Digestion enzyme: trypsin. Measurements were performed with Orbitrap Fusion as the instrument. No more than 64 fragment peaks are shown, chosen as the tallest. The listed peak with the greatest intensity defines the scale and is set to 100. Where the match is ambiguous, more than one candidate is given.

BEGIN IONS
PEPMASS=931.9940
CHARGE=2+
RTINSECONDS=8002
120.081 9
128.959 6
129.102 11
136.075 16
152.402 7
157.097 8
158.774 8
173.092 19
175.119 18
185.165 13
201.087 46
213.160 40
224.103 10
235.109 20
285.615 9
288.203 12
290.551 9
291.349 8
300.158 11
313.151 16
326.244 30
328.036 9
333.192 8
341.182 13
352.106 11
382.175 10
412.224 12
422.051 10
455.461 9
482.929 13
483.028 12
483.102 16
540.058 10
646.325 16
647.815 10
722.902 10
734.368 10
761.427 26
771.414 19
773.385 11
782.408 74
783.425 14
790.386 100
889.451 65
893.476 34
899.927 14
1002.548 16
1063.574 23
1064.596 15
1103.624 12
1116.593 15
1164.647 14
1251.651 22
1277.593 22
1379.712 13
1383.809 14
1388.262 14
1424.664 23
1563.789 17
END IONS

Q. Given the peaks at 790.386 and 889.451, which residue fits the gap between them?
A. The residue matching the gap of 99.065 is valine (V), residue mass 99.068.

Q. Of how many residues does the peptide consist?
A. Residues: 17.

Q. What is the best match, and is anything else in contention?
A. VLILFC[Carboxymethyl]NLVGSGQQASR, probability 0.99

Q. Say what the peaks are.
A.
| m/z | ion |
|---|---|
| 120.08 | immonium F |
| 175.12 | y1 |
| 185.17 | a2 |
| 213.16 | b2 |
| 326.24 | b3 |
| 333.19 | y3 |
| 646.33 | y6 |
| 790.39 | y8 |
| 889.45 | y9 |
| 1002.55 | y10 |
| 1116.59 | y11 |
| 1277.59 | y12 |
| 1424.66 | y13 |

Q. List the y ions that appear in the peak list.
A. y1, y3, y6, y8, y9, y10, y11, y12 and y13.

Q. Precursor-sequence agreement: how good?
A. The calculated m/z comes out at 931.9933, for an error of +0.8 ppm.

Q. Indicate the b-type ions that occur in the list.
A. b2 and b3.